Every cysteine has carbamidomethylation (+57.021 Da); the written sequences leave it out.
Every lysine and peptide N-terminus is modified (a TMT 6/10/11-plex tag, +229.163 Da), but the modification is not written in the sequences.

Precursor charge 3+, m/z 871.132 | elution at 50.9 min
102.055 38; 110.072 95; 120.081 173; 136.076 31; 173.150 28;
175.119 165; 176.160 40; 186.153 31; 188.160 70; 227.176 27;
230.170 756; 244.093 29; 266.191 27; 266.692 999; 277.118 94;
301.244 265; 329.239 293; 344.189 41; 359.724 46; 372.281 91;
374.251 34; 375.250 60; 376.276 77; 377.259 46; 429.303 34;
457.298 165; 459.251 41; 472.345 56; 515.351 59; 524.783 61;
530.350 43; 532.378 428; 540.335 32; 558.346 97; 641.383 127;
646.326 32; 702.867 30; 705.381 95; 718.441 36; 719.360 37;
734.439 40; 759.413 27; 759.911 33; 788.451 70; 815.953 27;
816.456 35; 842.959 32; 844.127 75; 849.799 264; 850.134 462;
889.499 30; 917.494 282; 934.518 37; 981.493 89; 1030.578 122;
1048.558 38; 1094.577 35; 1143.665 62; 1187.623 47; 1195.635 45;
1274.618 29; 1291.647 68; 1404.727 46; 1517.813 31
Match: VQTM[+15.9949]FEILLNENSEADKR
Confidence: very high, 99%
Formula: C107[13C]8H189N27[15N]2O37S; Intensity explained: 85%; Backbone bonds with an ion: 13 of 17; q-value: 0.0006; Protein: Protein unc-45 homolog B (Unc45b, Q8CGY6); Residues: 138-155; Species: Mus musculus
Peak assignments:
m/z 175.119: y1
m/z 532.378: y2
m/z 266.692: y2++
m/z 718.441: y4
m/z 359.724: y4++
m/z 934.518: y6
m/z 1048.558: y7
m/z 524.783: y7++
m/z 1291.647: y9
m/z 646.326: y9++
m/z 1404.727: y10
m/z 702.867: y10++
m/z 1517.813: y11
m/z 759.413: y11++
m/z 815.953: y12++
m/z 329.239: b1
m/z 457.298: b2
m/z 558.346: b3
m/z 705.381: b4
m/z 981.493: b6
m/z 1094.577: b7
m/z 515.351: y2-NH3
m/z 917.494: y6-NH3
m/z 459.251: y6-NH3++
m/z 1274.618: y9-NH3
m/z 540.335: b3-H2O
m/z 641.383: b4-CH4SO
m/z 788.451: b5-CH4SO
m/z 1030.578: b7-CH4SO
m/z 1143.665: b8-CH4SO
m/z 301.244: a1
m/z 429.303: a2
m/z 530.350: a3
m/z 849.799: prec-CH4SO+++
m/z 227.176: int. IL
m/z 244.093: int. NE
m/z 277.118: int. FE
m/z 102.055: imm(E)
m/z 120.081: imm(F)
m/z 230.170: intact tag
m/z 759.911: y11++ isotope
m/z 816.456: y12++ isotope
m/z 850.134: prec-CH4SO+++ isotope

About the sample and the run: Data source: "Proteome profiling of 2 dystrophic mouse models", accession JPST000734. Sample origin: Mus musculus. Sample conditions: strain: C57BL/6 background; material: tibialis anterior muscle; health: mixed: healthy and Duchenne muscular dystrophy models; time: 16 weeks of age; multiplexed genotypes: wild type, mdx, mdx52 (3 mice each); fraction: IEF fraction 46. Protease used: trypsin. Spectra were acquired by HCD fragmentation; the instrument was Q Exactive.